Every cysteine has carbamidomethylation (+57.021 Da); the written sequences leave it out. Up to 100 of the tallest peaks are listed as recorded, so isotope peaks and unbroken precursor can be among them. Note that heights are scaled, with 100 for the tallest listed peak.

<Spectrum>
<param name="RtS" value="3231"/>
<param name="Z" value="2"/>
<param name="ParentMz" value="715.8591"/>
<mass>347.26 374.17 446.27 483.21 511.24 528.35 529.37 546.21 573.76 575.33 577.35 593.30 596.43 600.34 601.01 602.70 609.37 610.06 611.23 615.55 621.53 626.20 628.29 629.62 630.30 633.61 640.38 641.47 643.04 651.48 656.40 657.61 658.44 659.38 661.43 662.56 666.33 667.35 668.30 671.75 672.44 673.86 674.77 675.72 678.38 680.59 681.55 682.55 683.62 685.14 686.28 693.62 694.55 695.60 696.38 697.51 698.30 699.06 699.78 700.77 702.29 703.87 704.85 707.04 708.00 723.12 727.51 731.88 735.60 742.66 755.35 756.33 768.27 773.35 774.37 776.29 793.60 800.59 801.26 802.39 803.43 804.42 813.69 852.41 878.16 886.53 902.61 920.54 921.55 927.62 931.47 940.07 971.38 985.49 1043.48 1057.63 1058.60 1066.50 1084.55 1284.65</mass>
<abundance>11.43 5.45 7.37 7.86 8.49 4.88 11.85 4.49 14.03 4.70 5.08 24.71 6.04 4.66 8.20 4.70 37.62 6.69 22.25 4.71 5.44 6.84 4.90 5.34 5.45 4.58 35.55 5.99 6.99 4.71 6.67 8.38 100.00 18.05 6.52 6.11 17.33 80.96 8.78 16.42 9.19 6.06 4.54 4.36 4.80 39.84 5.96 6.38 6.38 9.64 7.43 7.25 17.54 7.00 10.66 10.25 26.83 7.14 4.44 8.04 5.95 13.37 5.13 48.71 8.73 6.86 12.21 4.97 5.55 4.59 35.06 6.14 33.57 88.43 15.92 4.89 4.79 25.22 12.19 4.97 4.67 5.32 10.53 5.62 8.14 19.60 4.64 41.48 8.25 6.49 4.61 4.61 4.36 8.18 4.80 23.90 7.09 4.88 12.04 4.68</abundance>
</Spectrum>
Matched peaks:
  347.26 y3
  374.17 b3
  483.21 a4
  511.24 b4
  529.37 y9++
  609.37 y10++
  630.30 a5
  640.38 b5-H2O
  658.44 y6
  659.38 y6 13C
  666.33 y11++
  707.04 precursor-H2O++
  755.35 b6-H2O
  773.35 b6 or y7
  852.41 b7-H2O
  902.61 y8-H2O
  920.54 y8
  921.55 y8 13C
  971.38 b8
  1057.63 y9
  1058.60 y9 13C
  1066.50 b9-H2O
  1084.55 b9
  1284.65 b11
Call: VNCHFDPTISLK [99%]
PTMs: only the fixed ones
Elemental formula: C63H99N17O19S
Share of listed intensity explained: 42%
Backbone bonds with an ion: 8 of 11
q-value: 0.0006
Protein match: Betaine--homocysteine S-methyltransferase 1 (BHMT, Q93088)
Position in protein: 215-226
Stretches of unproven order: F5-D6, P7-T8, S10-L11

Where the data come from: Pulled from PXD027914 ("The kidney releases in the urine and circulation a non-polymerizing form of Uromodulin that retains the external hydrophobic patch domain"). The sample analysed here came from Homo sapiens. Experimental condition: method: Orbitrap Fusion Lumos, trypsin digest, CID. The proteins were cleaved with trypsin. MS2 fragmentation method: CID. Low-resolution MS/MS; allow 0.5 m/z on fragment masses.